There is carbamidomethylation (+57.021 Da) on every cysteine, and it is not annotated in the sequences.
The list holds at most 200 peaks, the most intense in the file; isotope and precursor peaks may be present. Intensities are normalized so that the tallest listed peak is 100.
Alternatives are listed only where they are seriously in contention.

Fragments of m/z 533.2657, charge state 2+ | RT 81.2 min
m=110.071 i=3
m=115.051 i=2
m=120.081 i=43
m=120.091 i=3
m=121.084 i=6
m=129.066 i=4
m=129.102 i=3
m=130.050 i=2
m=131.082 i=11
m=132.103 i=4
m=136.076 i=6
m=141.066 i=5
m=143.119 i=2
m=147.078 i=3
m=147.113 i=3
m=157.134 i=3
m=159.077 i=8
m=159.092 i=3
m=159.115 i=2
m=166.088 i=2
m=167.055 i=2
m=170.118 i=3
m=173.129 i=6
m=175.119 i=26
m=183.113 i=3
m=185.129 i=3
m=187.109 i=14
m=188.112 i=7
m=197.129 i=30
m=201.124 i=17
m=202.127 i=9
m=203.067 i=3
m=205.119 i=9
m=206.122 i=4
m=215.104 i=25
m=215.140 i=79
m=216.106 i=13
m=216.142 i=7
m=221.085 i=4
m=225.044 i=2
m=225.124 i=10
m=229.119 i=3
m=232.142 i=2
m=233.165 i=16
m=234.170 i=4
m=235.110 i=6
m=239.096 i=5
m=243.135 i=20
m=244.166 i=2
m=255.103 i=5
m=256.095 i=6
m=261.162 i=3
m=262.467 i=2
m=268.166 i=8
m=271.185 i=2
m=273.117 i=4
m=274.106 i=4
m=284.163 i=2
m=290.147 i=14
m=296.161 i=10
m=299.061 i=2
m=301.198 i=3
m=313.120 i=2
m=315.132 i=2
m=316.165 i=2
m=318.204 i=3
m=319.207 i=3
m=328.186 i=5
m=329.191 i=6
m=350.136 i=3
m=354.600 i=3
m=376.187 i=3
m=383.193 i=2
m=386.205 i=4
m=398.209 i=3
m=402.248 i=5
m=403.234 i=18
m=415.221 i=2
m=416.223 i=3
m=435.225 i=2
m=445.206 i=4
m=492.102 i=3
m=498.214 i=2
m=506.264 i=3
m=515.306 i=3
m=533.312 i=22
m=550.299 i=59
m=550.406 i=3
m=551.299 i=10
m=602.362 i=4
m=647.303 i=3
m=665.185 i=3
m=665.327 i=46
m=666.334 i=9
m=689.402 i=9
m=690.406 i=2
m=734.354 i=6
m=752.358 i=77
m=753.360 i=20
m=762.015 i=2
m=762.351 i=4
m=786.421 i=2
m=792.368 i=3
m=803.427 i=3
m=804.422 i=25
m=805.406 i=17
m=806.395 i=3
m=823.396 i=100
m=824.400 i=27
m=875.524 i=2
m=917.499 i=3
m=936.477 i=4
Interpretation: ELASDFLDR - 99%
Modifications: none
Chemical formula: C46H72N12O17
Theoretical neutral mass: 1064.5138 Da
Explained intensity: 65%
Bonds covered: 8 of 8
Cleavage: one end was not made by the enzyme
Labelled peaks:
120.08: immonium F
121.08: immonium F 13C
131.08: internal AS-CO
141.07: internal AS-H2O
157.13: internal LA-CO
159.08: internal AS
175.12: y1
185.13: internal LA
201.12: internal LD-CO
203.07: internal SD
215.14: a2
216.14: a2 13C
225.12: b2-H2O
229.12: internal LD
233.17: internal FL-CO
234.17: internal FL-CO 13C
243.14: b2
256.10: internal ASD-H2O
261.16: internal FL
273.12: y2-NH3
274.11: internal ASD
290.15: y2
296.16: b3-H2O
350.14: internal SDF
376.19: internal DFL
383.19: b4-H2O
386.21: y3-NH3
403.23: y3
550.30: y4
551.30: y4 13C
665.33: y5
666.33: y5 13C
734.35: y6-H2O
752.36: y6
753.36: y6 13C
823.40: y7
824.40: y7 13C
936.48: y8

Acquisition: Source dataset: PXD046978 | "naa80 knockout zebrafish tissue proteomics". The sample was prepared from Danio rerio. Zebrafish carrying CRISPR knockout alleles of naa80, the actin N-terminal acetyltransferase, were used to test whether Naa80 acetylates actins in vivo. Skeletal muscle, heart and gut from wild-type, heterozygous and homozygous (two allele) adult fish were analysed by shotgun proteomics to read actin N-terminal acetylation status. The sample: material: gut; genotype: wild type. Enzymatic digestion was performed using trypsin. For these measurements the instrument was Orbitrap Exploris 480 and fragmentation was done by HCD.